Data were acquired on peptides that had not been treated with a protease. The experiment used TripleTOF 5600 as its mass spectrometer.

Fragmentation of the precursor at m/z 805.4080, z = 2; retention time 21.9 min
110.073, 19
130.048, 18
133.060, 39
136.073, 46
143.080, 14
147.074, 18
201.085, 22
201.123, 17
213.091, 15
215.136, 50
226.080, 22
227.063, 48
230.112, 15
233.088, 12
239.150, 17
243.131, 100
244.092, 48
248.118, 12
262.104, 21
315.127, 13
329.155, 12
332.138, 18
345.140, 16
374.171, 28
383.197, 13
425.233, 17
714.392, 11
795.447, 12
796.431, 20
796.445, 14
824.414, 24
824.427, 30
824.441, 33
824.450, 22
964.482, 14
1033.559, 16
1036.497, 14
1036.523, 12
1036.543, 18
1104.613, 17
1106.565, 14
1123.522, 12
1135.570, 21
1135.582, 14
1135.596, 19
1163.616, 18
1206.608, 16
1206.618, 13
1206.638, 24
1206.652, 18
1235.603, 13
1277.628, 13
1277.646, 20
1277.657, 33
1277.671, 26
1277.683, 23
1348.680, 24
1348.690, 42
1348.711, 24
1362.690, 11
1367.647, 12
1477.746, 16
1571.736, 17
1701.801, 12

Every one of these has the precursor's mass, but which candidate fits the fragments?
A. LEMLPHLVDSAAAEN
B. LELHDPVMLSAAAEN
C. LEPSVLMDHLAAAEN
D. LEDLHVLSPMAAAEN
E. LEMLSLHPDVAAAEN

Candidate E: LEMLSLHPDVAAAEN. Matched b and y fragment ions: 11 for A, 9 for B, 9 for C, 9 for D and 14 for E.

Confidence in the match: almost certain, 99%
Peak identities:
110.07 → imm. H
133.06 → y1
215.14 → a2
243.13 → b2
244.09 → y2-H2O
262.10 → y2
315.13 → y3-H2O
374.17 → b3
383.20 → internal PDVA
796.43 → a7
824.43 → b7
1036.50 → y10
1036.52 → b9
1123.52 → y11
1135.58 → b10
1206.62 → b11
1277.66 → b12
1348.69 → b13
1367.65 → y13
1477.75 → b14